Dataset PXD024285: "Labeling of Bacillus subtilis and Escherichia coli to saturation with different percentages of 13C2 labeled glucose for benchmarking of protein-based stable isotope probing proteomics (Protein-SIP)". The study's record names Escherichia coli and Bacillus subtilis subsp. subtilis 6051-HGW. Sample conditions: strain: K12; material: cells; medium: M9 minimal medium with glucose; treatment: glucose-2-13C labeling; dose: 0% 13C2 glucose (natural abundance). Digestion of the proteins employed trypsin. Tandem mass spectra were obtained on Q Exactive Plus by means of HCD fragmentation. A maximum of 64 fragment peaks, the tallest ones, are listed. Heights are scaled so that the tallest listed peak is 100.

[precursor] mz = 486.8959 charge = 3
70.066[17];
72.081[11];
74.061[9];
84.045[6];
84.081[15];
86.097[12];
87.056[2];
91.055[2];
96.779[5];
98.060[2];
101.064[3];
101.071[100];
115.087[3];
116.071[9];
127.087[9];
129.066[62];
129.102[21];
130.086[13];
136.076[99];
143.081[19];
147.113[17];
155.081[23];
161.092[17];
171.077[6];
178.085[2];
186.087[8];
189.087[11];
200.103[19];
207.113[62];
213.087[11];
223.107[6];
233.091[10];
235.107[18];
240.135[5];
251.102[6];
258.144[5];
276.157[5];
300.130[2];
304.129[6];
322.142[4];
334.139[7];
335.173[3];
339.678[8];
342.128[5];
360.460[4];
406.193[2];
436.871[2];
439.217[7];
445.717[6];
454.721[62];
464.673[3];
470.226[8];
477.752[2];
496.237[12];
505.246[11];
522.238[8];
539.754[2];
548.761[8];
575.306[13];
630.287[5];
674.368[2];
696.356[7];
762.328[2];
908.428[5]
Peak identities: y1 +K = 147.113; y1^2 = 74.061; y2 +E = 276.157; y3 +Y = 439.217; y5 +EK = 696.356; y6^2 +D = 406.193; y7 +P = 908.428; y7^2 = 454.721; y8^2 +T = 505.246; y9^2 +S = 548.761; y10^2 +Y = 630.287; b2 +GA = 129.066; b3 +A = 200.103; y1-18 = 129.102; y1-17 = 130.086; y2-18 = 258.144; y5-18^2 = 339.678; y7-18^2 = 445.717; y8-18^2 = 496.237; y9-18^2 = 539.754; a2 = 101.071; internal AA-28 = 115.087; internal AA = 143.081; internal ST-28 = 161.092; internal ST-18 = 171.077; internal ST = 189.087; internal AY-28 = 207.113; internal PD = 213.087; internal YS-28 = 223.107; internal YS-18 = 233.091; internal AY = 235.107; internal YS = 251.102; internal AYS-18 = 304.129; internal AYS = 322.142; internal PDE = 342.128; internal PDEK = 470.226; internal PDEKYE = 762.328; P immonium = 70.066; E-18 immonium = 84.045; K-17 immonium = 84.081; Y immonium = 136.076
Leading candidate: GAAYSTPDEKYEK, 0.99
PTMs: none
Calculated monoisotopic mass: 1457.6674 Da
Backbone bonds with an ion: 10 of 12
Taxon: Escherichia coli
Observed mass: 1457.666 Da
Order taken from the database: G1-A2, E9-K10